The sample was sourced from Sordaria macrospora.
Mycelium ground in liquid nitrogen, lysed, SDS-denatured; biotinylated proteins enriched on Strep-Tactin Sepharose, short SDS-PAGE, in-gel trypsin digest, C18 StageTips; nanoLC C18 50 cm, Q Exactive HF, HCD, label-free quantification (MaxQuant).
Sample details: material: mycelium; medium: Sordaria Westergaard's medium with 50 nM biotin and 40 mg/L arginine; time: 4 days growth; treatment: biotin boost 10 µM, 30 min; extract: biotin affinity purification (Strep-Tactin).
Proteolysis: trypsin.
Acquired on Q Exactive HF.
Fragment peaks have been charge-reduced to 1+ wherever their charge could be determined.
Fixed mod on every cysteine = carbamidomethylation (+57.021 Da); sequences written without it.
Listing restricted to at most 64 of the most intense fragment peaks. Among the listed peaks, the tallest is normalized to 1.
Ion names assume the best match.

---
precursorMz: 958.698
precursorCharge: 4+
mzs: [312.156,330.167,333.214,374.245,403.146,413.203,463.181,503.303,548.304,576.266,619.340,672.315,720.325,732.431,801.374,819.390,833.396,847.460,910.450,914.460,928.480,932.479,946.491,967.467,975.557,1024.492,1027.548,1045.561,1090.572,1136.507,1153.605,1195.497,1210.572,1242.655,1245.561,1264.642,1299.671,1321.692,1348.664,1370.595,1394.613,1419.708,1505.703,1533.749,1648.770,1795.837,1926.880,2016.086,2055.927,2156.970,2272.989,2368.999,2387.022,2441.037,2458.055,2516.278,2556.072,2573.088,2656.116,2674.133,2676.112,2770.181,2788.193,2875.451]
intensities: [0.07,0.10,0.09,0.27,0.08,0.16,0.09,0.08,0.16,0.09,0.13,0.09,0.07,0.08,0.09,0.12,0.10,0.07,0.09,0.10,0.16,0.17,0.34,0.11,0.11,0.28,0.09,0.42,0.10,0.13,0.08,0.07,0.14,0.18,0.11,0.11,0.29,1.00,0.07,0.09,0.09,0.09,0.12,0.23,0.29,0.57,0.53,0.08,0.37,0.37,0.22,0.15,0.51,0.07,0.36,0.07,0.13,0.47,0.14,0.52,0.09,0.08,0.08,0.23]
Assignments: int TEV-H2O = 312.16; int TEV = 330.17; y3 = 333.21; b3 = 374.25; int DGTE = 403.15; y5 = 548.30; y6 = 619.34; y7 = 732.43; y8 = 847.46; b9-H2O = 928.48; b9 = 946.49; y9 = 975.56; b10-H2O = 1027.55; b10 = 1045.56; y10 = 1090.57; y20++ = 1136.51; y12 = 1348.66; y13 = 1419.71; y14 = 1533.75; y15 = 1648.77; y16 = 1795.84; y17 = 1926.88; y18 = 2055.93; y19 = 2156.97; y21-H2O = 2369.00; y21 = 2387.02; y22-NH3 = 2441.04; y22 = 2458.06; y23-NH3 = 2556.07; y23 = 2573.09; y24-H2O = 2656.12; y24 = 2674.13; y25-NH3 = 2770.18
Assignment: IIFLGDGTEVLTDADDTEMFDNAEEDKDLASQVSK [99%]
Molecular formula: C163H255N39O65S; Calculated monoisotopic mass: 3830.7568 Da; Explained intensity: 61%; From protein: Protein phosphatase 2C homolog 2 (SMACR_06516, A0A8S8ZGC1); Species: Sordaria macrospora; Measured neutral mass: 3830.763 Da; Order not shown by the fragments: I1-F3, L4-E9, S31-Q32, V33-K35